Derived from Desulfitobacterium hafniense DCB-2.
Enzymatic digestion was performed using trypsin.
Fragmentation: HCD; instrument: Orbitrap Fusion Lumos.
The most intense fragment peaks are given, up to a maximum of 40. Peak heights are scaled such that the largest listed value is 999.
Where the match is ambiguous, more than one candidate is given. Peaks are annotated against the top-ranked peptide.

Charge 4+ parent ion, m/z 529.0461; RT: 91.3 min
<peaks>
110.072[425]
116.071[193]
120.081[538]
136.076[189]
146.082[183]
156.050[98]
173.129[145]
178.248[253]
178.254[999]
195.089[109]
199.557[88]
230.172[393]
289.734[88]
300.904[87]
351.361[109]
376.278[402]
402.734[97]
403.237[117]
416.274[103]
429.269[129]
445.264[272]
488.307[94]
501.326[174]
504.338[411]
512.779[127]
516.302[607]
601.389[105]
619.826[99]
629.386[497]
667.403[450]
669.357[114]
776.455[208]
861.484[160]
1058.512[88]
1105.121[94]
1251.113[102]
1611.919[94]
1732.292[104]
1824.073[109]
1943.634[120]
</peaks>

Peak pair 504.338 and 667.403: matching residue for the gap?
Here the gap is 163.065, a match for tyrosine (Y) with its residue mass of 163.063.

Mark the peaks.
  376.278 y1 +K(tmt)
  504.338 y2 +Q
  667.403 y3 +Y
  402.734 y4^2 +H
  861.484 y5 +G
  512.779 y6^2 +Y
  619.826 y8^2 +VD
  669.357 y9^2 +V
  445.264 b2 +(tmt)-TN
  516.302 b3 +A
  629.386 b4 +L
  776.455 b5 +F
  488.307 a3
  601.389 a4
  195.089 GH internal
  110.072 immonium H
  120.081 immonium F
  136.076 immonium Y
  230.172 cleaved tag

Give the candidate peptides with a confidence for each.
1) (tmt)-TNALFVVDYGHYQK(tmt), secure

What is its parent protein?
Metallophosphoesterase (Dhaf_3376, B8G2P4), residues 334 to 347.